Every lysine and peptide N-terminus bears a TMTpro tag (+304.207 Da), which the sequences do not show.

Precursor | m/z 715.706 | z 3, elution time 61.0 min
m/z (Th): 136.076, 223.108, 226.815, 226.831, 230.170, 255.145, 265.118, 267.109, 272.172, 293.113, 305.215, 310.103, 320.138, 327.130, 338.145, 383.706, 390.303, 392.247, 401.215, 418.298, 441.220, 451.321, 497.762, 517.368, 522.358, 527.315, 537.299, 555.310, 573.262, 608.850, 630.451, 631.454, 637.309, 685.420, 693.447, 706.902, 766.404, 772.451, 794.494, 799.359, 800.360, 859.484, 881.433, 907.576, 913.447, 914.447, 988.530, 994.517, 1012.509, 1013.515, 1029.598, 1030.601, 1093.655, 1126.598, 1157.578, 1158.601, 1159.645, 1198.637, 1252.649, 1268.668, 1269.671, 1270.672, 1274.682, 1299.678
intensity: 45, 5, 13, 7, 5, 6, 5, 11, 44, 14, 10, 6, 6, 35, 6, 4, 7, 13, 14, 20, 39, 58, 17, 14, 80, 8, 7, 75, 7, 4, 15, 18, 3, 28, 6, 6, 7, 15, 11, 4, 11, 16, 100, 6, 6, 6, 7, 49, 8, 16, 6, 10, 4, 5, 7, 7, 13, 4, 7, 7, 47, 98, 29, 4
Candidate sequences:
1. SYPNDLYESSYAK: 99%
Formula: C85[13C]14H147N17[15N]4O31
Intensity explained: 49%
Bond coverage: 11 of 12
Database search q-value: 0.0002
Protein match: Deoxyribodipyrimidine photolyase-class I (phr, Q6ML17)
Position in protein: 168-180
Taxon: Bdellovibrio bacteriovorus
Neutral mass: 2144.096 Da
Order taken from the database: P3-N4
Peaks accounted for:
imm Y	136.076
internal YE-CO	265.118
internal YE	293.113
cleaved tag	305.215
internal PND	327.130
b1+	392.247
y1+	451.321
y2+	522.358
a2+	527.315
b2-H2O+	537.299
b2+	555.310
y3+	685.420
b4+	766.404
y4+	772.451
y5+	859.484
b5+	881.433
y6+	988.530
b6+	994.517
b7+	1157.578
Probable co-eluting peptide: IVLPEGDEPR (2+), giving y2+ 272.172, y3+ 401.215, b2+ 517.368, y5+ 573.262, b3+ 630.451, y7+ 799.359

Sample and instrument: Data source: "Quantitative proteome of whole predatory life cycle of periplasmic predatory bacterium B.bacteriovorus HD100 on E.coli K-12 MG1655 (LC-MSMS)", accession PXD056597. Derived from Bdellovibrio bacteriovorus HD100. Proteins were proteolysed with trypsin. Which instrument? Orbitrap Fusion Lumos.